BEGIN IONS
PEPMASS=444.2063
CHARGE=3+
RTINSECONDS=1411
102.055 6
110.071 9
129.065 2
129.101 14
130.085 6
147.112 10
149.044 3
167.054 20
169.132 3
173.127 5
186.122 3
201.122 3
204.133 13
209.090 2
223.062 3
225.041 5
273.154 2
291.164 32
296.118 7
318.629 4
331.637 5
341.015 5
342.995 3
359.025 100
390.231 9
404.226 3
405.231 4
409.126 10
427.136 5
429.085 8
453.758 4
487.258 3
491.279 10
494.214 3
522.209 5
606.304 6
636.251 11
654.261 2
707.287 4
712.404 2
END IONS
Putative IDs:
- EC[Carbamidomethyl]HLNADTVSGK | 99%
Elemental formula: C53H87N17O21S | Calculated monoisotopic mass: 1329.5983 Da | Matched intensity: 48% | Cleavages seen: 8 of 11 | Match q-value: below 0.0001 | Protein match: AP complex subunit beta (AP2B1, A0A671WDN0) | Organism: Sparus aurata
Fragment assignments: 147.112 is y1 | 204.133 is y2 | 291.164 is y3 | 390.231 is y4 | 491.279 is y5 | 606.304 is y6 | 427.136 is b3 | 654.261 is b5 | 129.101 is y1-H2O | 130.085 is y1-NH3 | 186.122 is y2-H2O | 273.154 is y3-H2O | 409.126 is b3-H2O | 522.209 is b4-H2O | 636.251 is b5-H2O | 318.629 is b5-H2O^2 | 707.287 is b6-H2O | 102.055 is a1 | 173.127 is int TV-CO | 201.122 is int TV | 110.071 is Imm-H

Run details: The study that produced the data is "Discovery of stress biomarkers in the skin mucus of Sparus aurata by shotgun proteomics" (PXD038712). Derived from Sparus aurata. Recorded for this sample: material: skin mucus; treatment: repeated net-handling. Digestion protease: trypsin. Instrument for these spectra: Q Exactive.